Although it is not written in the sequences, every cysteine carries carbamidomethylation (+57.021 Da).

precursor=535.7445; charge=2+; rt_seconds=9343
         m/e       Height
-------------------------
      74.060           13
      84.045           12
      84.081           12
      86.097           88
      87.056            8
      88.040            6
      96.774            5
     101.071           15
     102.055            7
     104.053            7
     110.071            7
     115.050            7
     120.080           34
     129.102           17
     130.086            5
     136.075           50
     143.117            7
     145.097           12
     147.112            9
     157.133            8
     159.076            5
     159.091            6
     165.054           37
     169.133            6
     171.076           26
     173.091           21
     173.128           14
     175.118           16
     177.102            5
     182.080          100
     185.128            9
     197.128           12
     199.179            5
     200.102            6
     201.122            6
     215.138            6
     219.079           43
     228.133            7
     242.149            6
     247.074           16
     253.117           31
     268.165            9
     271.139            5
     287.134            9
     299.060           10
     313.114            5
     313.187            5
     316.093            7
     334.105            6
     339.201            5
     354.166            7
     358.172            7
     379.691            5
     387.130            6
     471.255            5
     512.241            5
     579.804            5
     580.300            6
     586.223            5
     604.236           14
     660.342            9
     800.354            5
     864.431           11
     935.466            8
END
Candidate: DMSAQALTAY - 0.99
Elemental formula: C45H71N11O17S
Calculated mass: 1069.4750 Da
Precursor mass error: -0.5 ppm
Neutral mass: 1069.474 Da
Peptide ends: one end was not made by the enzyme
Marked peaks: 182.080 y1; 86.097 imm. L/I; 136.075 imm. Y; 219.079 a2; 253.117 y2; 173.091 internal-TA; 247.074 b2; 101.071 imm. Q; 604.236 b6; 74.060 imm. T; 145.097 internal-TA-CO; 197.128 internal-LT-H2O; 84.045 imm. Q-NH3; 185.128 internal-AL; 287.134 internal-SAQ; 157.133 internal-AL-CO; 358.172 internal-SAQA; 354.166 y3; 316.093 b3-H2O; 104.053 imm. M; 200.102 internal-AQ; 334.105 b3; 215.138 internal-LT; 387.130 b4-H2O; 88.040 a1; 586.223 b6-H2O; 313.187 internal-QAL; 159.076 internal-SA; 271.139 internal-AQA; 800.354 b8-H2O

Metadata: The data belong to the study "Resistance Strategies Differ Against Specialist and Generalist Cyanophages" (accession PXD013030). Recorded for this sample: organism: Synechococcus; treatment: cyanophage infection. Enzymatic digestion was performed using trypsin. Acquisition details: instrument Q Exactive, fragmentation HCD.